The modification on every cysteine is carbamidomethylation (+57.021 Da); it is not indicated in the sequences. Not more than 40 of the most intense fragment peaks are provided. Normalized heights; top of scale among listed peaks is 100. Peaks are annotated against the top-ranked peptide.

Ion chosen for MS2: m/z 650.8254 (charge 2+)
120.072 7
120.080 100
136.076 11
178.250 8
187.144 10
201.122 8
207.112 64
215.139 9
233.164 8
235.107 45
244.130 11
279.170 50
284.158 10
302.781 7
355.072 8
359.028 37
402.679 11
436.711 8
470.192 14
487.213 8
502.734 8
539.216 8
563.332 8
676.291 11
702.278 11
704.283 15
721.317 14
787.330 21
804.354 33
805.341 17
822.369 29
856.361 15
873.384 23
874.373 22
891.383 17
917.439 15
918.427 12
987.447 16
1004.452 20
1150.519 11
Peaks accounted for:
imm(F)	120.080
int(YA-CO)	207.112
y2	279.170
int(YA)	235.107
b7-H2O	804.354
b7	822.369
b9-H2O	1004.452
b7-NH3	805.341
b8-H2O	917.439
b6-NH3	704.283
b4-NH3	470.192
b6	721.317
b8-NH3	918.427
b7-H2O++	402.679
int(DK)	244.130
imm(Y)	136.076
int(TI-CO)	187.144
int(TI)	215.139
b9-H2O++	502.734
int(IS)	201.122
b4	487.213
Ranking:
1. QDKDYATISFL, probability 0.90
Modified residues: none
Calculated mass: 1299.6347 Da
Error: +1.2 ppm
Intensity explained: 66%
Bond coverage: 4 of 10
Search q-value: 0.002
Protein match: Bacterial non-heme ferritin (ftnA, Q99SZ3)
Taxon: Staphylococcus aureus
Measured neutral mass: 1299.636 Da

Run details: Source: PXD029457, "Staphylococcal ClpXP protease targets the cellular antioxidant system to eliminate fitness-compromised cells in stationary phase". Sample from Staphylococcus aureus. Digestion enzyme: trypsin. Instrument: Orbitrap Fusion Lumos.